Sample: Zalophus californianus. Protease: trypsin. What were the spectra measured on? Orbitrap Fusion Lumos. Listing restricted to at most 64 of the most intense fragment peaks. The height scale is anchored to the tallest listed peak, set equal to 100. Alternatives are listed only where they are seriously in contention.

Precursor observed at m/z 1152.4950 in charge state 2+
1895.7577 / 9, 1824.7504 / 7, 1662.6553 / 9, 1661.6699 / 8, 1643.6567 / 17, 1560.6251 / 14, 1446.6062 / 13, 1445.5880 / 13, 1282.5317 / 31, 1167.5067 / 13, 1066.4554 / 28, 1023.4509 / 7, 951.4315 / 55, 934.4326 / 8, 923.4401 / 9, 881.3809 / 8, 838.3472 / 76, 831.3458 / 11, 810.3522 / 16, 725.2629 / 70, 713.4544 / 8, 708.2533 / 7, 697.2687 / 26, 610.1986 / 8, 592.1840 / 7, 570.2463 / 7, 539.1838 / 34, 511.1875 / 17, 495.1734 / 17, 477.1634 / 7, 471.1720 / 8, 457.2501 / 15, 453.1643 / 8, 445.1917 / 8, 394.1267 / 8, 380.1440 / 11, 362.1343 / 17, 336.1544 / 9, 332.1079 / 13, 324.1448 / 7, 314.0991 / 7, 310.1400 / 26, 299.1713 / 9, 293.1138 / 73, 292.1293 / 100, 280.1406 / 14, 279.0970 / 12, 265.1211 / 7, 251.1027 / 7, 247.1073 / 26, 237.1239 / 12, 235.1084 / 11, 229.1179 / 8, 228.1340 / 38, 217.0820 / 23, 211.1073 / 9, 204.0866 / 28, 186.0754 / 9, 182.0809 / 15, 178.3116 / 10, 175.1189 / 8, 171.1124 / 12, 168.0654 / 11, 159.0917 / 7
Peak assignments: 182.0809 [y1]; 310.1400 [y2]; 539.1838 [b5]; 725.2629 [b6]; 838.3472 [b7]; 951.4315 [b8]; 1066.4554 [b9]; 1167.5067 [b10]; 1282.5317 [b11]; 1445.5880 [b12]; 1560.6251 [b13]; 1661.6699 [b14]; 831.3458 [b14^2]; 1895.7577 [b16]; 292.1293 [y2-18]; 293.1138 [y2-17]; 1643.6567 [b14-18]; 511.1875 [a5]; 697.2687 [a6]; 810.3522 [a7]; 923.4401 [a8]; 171.1124 [internal AV]; 217.0820 [internal DT]; 228.1340 [internal VQ]; 229.1179 [internal ID]; 235.1084 [internal YA]; 251.1027 [internal DY-28]; 279.0970 [internal DY]; 299.1713 [internal AVQ]; 314.0991 [internal DTD-18]; 324.1448 [internal HW]; 332.1079 [internal DTD]; 336.1544 [internal TYA]; 362.1343 [internal TDY-18]; 380.1440 [internal TDY]; 394.1267 [internal DYD]; 445.1917 [internal IDTD]; 495.1734 [internal DTDY]; 159.0917 [imm. W]
ID: GNDDHWIIDTDYDTYAVQY
How sure: confident, 99%
Mods: none; Theoretical neutral mass: 2302.9655 Da; Share of listed intensity explained: 77%; Backbone bonds with an ion: 13 of 18; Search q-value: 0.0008; Protein: Retinol-binding protein (RBP4, A0A6J2D9M0); Location: 118-136; Species: Zalophus californianus; Termini: one end was not made by the enzyme